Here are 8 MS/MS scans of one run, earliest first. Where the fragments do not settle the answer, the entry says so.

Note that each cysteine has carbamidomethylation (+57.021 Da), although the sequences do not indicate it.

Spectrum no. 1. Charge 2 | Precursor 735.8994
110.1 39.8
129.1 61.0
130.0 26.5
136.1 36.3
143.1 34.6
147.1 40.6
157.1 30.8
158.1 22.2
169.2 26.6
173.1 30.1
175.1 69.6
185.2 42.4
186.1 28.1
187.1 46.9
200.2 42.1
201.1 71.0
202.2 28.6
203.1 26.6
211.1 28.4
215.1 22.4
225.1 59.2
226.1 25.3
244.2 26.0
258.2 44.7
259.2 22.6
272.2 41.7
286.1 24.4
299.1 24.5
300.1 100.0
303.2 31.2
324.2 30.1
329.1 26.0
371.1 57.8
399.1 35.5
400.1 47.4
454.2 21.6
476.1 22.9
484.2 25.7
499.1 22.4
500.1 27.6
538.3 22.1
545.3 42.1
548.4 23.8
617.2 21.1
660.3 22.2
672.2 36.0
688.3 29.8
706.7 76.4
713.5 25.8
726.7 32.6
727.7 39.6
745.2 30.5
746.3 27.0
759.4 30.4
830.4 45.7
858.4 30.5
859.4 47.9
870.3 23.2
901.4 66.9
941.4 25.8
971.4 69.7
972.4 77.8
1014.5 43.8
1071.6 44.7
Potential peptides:
* AEAQVIIEQAN(deam)KR [0.65]
* AEAQVIIEQ(deam)ANKR [0.30]
The site of the modification is ambiguous.
Assignments for the first candidate: [(175.1, "y1"), (303.2, "y2"), (617.2, "y5"), (859.4, "y7"), (972.4, "y8"), (1071.6, "y9"), (201.1, "b2"), (272.2, "b3"), (400.1, "b4"), (499.1, "b5"), (157.1, "y1-18"), (286.1, "y2-17"), (173.1, "a2"), (244.2, "a3"), (726.7, "prec-18^2")]

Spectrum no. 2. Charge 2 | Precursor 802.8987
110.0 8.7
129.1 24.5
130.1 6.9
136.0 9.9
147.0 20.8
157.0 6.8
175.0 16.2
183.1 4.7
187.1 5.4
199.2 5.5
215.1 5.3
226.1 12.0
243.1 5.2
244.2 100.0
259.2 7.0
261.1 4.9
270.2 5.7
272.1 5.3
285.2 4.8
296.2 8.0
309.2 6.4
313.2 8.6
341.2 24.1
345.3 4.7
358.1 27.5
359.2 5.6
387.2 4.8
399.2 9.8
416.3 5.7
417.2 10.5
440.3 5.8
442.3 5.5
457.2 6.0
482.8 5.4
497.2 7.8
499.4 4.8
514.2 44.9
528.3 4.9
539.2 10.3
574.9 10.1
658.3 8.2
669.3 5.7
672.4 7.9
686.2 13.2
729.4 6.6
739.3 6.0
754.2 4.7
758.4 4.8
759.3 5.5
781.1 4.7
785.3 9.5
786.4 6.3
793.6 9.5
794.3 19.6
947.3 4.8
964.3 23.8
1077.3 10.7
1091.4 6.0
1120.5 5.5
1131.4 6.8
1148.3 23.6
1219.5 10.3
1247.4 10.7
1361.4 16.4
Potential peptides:
* RLEN(deam)GDDYLAVNPK [0.99]
Mods: deamidation on N4 | Theoretical neutral mass: 1603.7842 Da | Order not shown by the fragments: R1-L2, G5-D6, D7-Y8
Assignments: [(147.0, "y1"), (244.2, "y2"), (358.1, "y3"), (457.2, "y4"), (528.3, "y5"), (1091.4, "y10"), (270.2, "b2"), (399.2, "b3"), (514.2, "b4"), (686.2, "b6"), (964.3, "b8"), (1077.3, "b9"), (539.2, "b9^2"), (1148.3, "b10"), (574.9, "b10^2"), (1247.4, "b11"), (1361.4, "b12"), (226.1, "y2-18"), (341.2, "y3-17"), (440.3, "y4-17"), (497.2, "b4-17"), (669.3, "b6-17"), (947.3, "b8-17"), (1131.4, "b10-17"), (658.3, "a6"), (1120.5, "a10"), (1219.5, "a11"), (129.1, "a1 or y1-18"), (793.6, "prec-18^2"), (136.0, "Imm-Y"), (359.2, "y3+i")]

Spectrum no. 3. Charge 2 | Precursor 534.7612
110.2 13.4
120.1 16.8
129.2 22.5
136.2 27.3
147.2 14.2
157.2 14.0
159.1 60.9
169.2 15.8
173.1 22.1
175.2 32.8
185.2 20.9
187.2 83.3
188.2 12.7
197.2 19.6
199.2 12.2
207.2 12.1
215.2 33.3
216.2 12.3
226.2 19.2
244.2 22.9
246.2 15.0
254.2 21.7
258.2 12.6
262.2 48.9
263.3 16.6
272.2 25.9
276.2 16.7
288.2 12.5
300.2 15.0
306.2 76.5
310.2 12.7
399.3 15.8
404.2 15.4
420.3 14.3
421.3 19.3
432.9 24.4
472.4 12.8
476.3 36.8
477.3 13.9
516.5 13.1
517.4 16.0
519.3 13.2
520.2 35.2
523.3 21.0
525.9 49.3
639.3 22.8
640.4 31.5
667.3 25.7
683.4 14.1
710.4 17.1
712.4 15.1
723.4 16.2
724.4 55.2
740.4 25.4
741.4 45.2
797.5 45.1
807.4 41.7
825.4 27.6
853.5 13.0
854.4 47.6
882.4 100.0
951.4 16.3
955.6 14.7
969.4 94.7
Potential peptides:
* VSGTGFVN(deam)MR [0.99]
Mods: deamidation on N8 | Theoretical neutral mass: 1067.5070 Da | Order not shown by the fragments: none
Assignments: [(175.2, "y1"), (306.2, "y2"), (421.3, "y3"), (520.2, "y4"), (667.3, "y5"), (724.4, "y6"), (825.4, "y7"), (882.4, "y8"), (969.4, "y9"), (187.2, "b2"), (244.2, "b3"), (157.2, "y1-18"), (288.2, "y2-18"), (951.4, "y9-18"), (169.2, "b2-18"), (226.2, "b3-18"), (159.1, "a2"), (404.2, "y3-17 or y7-18^2"), (525.9, "prec-18^2"), (120.1, "Imm-F")]

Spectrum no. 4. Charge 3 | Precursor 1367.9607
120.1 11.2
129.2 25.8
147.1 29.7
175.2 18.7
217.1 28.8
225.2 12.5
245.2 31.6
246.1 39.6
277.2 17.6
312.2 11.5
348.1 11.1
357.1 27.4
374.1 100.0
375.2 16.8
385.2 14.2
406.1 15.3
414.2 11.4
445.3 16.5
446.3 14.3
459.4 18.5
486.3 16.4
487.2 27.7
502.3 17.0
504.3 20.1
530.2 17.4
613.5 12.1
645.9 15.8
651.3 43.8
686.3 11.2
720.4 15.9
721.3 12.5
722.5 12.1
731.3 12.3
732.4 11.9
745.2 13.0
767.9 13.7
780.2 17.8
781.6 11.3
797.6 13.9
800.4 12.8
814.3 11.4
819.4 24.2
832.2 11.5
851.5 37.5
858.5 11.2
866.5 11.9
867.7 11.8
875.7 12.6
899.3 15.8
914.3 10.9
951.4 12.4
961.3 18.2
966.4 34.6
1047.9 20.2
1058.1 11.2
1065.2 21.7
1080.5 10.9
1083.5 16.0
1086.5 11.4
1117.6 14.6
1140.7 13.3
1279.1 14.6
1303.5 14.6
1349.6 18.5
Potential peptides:
* LMEIAQQQHAQQQAGSADASANNAKDDDVVDAEFEEVK isolated at M+1 [0.60]
* LMEIAQQQ(deam)HAQQQAGSADASANNAKDDDVVDAEFEEVK [0.15]
Assignments for the first candidate: [(147.1, "y1"), (246.1, "y2"), (375.2, "y3"), (504.3, "y4"), (651.3, "y5"), (780.2, "y6"), (851.5, "y7"), (966.4, "y8"), (819.4, "y14^2"), (899.3, "y26^3"), (245.2, "b2"), (374.1, "b3"), (487.2, "b4"), (686.3, "b6"), (814.3, "b7"), (767.9, "b13^2"), (217.1, "a2"), (530.2, "a5"), (357.1, "y3-18 or b3-17"), (1047.9, "y19^2 or b20^2"), (120.1, "Imm-F")]

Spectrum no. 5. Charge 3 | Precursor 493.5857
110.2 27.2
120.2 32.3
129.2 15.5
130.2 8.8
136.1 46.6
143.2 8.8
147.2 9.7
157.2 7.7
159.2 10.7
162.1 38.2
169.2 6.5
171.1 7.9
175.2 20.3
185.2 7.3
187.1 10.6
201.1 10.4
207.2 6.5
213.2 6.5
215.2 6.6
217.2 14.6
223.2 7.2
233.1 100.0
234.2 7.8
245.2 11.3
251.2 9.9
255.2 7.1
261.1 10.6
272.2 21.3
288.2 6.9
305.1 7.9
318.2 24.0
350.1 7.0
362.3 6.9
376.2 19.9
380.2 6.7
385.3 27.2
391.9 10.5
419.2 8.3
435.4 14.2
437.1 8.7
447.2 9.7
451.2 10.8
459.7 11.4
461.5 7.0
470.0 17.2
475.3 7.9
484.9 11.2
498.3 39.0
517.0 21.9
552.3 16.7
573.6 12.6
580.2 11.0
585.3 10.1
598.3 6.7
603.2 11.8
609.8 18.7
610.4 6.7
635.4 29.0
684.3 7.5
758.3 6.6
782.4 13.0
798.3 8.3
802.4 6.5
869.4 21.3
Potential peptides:
* (+26)-AYDAYSFHILPR [0.85]
Mods: an acetaldehyde adduct on the N-terminus | Theoretical neutral mass: 1477.7354 Da | Order not shown by the fragments: A1-Y2
Assignments: [(175.2, "y1"), (272.2, "y2"), (385.3, "y3"), (498.3, "y4"), (635.4, "y5"), (318.2, "y5^2"), (782.4, "y6"), (391.9, "y6^2"), (869.4, "y7"), (435.4, "y7^2"), (517.0, "y8^2"), (552.3, "y9^2"), (609.8, "y10^2"), (261.1, "b2"), (376.2, "b3"), (447.2, "b4"), (255.2, "y2-17"), (233.1, "a2"), (419.2, "a4"), (110.2, "Imm-H"), (120.2, "Imm-F"), (136.1, "Imm-Y")]

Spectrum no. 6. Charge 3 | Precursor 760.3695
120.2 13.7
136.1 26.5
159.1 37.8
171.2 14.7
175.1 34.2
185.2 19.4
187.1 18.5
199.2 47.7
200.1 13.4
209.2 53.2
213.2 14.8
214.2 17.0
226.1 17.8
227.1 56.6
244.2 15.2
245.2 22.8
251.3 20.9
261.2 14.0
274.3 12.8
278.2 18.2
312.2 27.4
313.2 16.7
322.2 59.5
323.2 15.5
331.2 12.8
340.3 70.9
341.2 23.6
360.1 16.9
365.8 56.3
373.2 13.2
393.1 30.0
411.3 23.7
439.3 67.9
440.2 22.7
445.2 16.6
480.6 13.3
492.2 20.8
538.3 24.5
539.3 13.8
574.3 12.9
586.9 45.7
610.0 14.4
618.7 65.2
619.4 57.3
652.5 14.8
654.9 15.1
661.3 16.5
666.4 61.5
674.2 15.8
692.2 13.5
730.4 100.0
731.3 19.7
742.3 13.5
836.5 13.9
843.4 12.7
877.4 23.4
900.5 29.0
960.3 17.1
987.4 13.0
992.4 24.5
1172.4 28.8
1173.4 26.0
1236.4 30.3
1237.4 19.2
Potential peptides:
* (+26)-ISLVVNYDIPM(ox)DSESYVHR [0.90]
Mods: an acetaldehyde adduct on the N-terminus and oxidation on M11 | Theoretical neutral mass: 2278.0940 Da | Order not shown by the fragments: I1-S2, Y7-I9, P10-M11, S13-E14
Assignments: [(175.1, "y1"), (312.2, "y2"), (411.3, "y3"), (574.3, "y4"), (661.3, "y5"), (331.2, "y5^2"), (877.4, "y7"), (992.4, "y8"), (1236.4, "y10"), (618.7, "y10^2"), (227.1, "b2"), (340.3, "b3"), (439.3, "b4"), (538.3, "b5"), (652.5, "b6"), (666.4, "y11-18^2"), (209.2, "b2-18"), (322.2, "b3-18"), (199.2, "a2"), (136.1, "Imm-Y"), (440.2, "b4+i"), (1237.4, "y10+i")]

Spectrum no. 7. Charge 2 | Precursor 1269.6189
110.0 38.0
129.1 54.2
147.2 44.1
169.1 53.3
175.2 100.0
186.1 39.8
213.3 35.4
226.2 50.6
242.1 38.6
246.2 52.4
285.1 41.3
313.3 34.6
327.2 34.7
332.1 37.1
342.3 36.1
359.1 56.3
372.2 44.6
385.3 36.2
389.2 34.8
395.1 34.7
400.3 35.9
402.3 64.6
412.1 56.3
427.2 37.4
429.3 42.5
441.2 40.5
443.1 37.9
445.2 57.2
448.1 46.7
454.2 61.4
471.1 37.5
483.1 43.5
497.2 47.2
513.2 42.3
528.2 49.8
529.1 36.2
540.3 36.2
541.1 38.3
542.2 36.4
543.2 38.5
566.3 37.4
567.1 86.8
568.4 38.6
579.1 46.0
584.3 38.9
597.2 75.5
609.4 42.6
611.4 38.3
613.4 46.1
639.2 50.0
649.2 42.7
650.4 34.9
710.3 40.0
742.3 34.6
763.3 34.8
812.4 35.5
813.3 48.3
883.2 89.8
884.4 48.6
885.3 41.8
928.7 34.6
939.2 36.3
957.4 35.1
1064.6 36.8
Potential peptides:
* VANDQSIDLVVDANTVAYN(deam)SSDVK [0.20]
* VANDQSIDLVVDANTVAYNSSDVK isolated at M+1 [0.15]
* VANDQ(deam)SIDLVVDANTVAYNSSDVK [0.15]
* VANDQSIDLVVDAN(deam)TVAYNSSDVK [0.10]
Assignments for the first candidate: [(147.2, "y1"), (246.2, "y2"), (448.1, "y4"), (813.3, "y7"), (884.4, "y8"), (742.3, "y14^2"), (285.1, "b3"), (400.3, "b4"), (528.2, "b5"), (129.1, "y1-18")]

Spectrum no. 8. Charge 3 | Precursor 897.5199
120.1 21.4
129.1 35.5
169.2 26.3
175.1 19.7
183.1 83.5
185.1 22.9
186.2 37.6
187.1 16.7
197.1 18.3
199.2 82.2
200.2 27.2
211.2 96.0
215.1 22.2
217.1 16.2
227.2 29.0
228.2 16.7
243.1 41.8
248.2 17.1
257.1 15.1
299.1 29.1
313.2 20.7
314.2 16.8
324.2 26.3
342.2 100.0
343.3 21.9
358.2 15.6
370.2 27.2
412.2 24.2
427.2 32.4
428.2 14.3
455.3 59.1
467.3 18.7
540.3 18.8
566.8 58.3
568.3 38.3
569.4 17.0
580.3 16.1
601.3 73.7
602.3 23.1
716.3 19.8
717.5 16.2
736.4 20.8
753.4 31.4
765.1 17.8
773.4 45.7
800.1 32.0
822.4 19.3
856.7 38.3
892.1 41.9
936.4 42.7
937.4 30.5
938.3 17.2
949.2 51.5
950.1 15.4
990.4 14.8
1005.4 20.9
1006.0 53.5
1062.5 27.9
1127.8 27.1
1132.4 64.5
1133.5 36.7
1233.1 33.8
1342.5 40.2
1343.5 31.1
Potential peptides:
* LIPLMILNALAGKPLPVYGN(deam)GQQIR [0.90]
Mods: deamidation on N20 | Theoretical neutral mass: 2689.5353 Da | Order not shown by the fragments: A11-G12, P14-L15, P16-V17, G21-I24
Assignments: [(175.1, "y1"), (601.3, "y5"), (716.3, "y6"), (773.4, "y7"), (936.4, "y8"), (1132.4, "y10"), (566.8, "y10^2"), (1342.5, "y12"), (736.4, "y13^2"), (800.1, "y15^2"), (856.7, "y16^2"), (892.1, "y17^2"), (949.2, "y18^2"), (1006.0, "y19^2"), (1062.5, "y20^2"), (1127.8, "y21^2"), (1233.1, "y23^2"), (822.4, "y23^3"), (227.2, "b2"), (324.2, "b3"), (568.3, "b5"), (199.2, "a2"), (540.3, "a5"), (569.4, "b5+i"), (602.3, "y5+i"), (937.4, "y8+i"), (1133.5, "y10+i"), (1343.5, "y12+i")]

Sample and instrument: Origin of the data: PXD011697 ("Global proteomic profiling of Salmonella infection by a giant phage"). Source species: Salmonella phage SPN3US. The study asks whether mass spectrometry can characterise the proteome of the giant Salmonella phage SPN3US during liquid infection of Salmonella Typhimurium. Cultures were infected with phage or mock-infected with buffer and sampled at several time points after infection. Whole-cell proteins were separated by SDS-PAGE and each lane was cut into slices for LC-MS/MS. Recorded for this sample: material: cells; medium: M9CA medium with glucose. Protease for the digest: trypsin. Data acquired on Orbitrap Fusion Lumos. Fragment masses are of low resolution, good to about 0.5 m/z.